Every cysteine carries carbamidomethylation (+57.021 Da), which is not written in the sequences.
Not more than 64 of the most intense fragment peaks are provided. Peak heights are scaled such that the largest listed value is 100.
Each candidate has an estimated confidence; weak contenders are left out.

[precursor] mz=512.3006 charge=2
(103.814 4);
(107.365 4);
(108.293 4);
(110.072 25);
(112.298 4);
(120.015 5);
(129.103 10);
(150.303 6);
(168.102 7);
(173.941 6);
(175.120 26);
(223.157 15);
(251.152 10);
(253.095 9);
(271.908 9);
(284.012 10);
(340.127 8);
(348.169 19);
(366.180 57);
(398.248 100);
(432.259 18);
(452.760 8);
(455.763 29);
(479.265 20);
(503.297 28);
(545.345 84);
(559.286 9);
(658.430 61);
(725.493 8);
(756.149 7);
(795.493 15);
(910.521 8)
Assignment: LDHIIKER - high
Chemical formula: C45H78N14O13 | Calculated monoisotopic mass: 1022.5873 Da | Share of listed intensity explained: 83% | Backbone bonds with an ion: 6 of 7 | Protein: Pescadillo homolog (PES1, O00541) | Precursor neutral mass: 1022.587 Da | Residues whose order the peaks leave open: K6-E7
Interpreted peaks: 110.072: H immonium; 175.120: y(1); 223.157: internal HI-CO; 251.152: internal HI; 253.095: internal DH; 348.169: b(3)-H2O; 366.180: b(3); 398.248: y(6)²⁺; 432.259: y(3); 455.763: y(7)²⁺; 479.265: b(4); 503.297: parent-H2O²⁺; 545.345: y(4); 658.430: y(5); 795.493: y(6); 910.521: y(7)

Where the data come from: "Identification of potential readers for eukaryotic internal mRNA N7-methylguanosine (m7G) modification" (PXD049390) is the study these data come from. Sample species: Homo sapiens. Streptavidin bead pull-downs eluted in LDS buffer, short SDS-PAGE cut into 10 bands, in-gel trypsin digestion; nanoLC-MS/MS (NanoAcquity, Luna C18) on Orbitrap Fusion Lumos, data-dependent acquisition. Enzyme: trypsin. Measurements were performed with Orbitrap Fusion Lumos as the instrument.